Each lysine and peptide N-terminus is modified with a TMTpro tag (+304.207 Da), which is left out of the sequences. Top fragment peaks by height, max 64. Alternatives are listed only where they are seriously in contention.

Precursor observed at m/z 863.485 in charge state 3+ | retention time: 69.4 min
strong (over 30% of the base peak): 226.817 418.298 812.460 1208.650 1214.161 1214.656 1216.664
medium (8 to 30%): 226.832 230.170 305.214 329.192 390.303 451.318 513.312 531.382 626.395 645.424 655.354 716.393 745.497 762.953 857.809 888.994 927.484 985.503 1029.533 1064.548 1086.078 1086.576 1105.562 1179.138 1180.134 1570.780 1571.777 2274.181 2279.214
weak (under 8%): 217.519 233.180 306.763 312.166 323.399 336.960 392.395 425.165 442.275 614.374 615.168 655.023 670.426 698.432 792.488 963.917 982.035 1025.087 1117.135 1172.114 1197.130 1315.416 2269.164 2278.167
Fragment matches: 329.192 [y3 +GPR]; 442.275 [y4 +I]; 513.312 [y5 +A]; 626.395 [y6 +L]; 812.460 [y8 +GE]; 927.484 [y9 +D]; 1064.548 [y10 +H]; 1029.533 [y16^2]; 1086.078 [y17^2 +I]; 418.298 [b1 +L]; 531.382 [b2 +I]; 645.424 [b3 +N]; 792.488 [b4 +F]; 698.432 [b7^2 +NKG]; 762.953 [b8^2 +E]; 888.994 [b10^2 +HD]; 982.035 [b12^2 +GE]; 312.166 [y3-NH3]; 390.303 [a1]; 857.809 [p-NH3^3]; 305.214 [whole tag]; 1086.576 [y17^2 isotope]
Top hit: LINFNKGEHDGELAIGPR
Match confidence: 99%
Other contenders: -
Modifications: only the fixed ones | Calculated mass: 2587.4368 Da | Backbone bonds with an ion: 12 of 17 | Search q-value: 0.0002 | From protein: Outer membrane protein beta-barrel domain-containing protein (Bd1703, Q6MMD2) | Residues: 86-103 | Species: Bdellovibrio bacteriovorus

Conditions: Organism(s): Bdellovibrio bacteriovorus HD100. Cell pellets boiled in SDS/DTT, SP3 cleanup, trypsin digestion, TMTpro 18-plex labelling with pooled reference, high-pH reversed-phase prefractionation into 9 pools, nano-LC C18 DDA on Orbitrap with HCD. Conditions of this sample: strain: HD100 and K-12 MG1655; material: cell pellet; genotype: wild type; medium: Ca/HEPES buffer. The proteins underwent trypsin digestion. Measured on Orbitrap Fusion Lumos.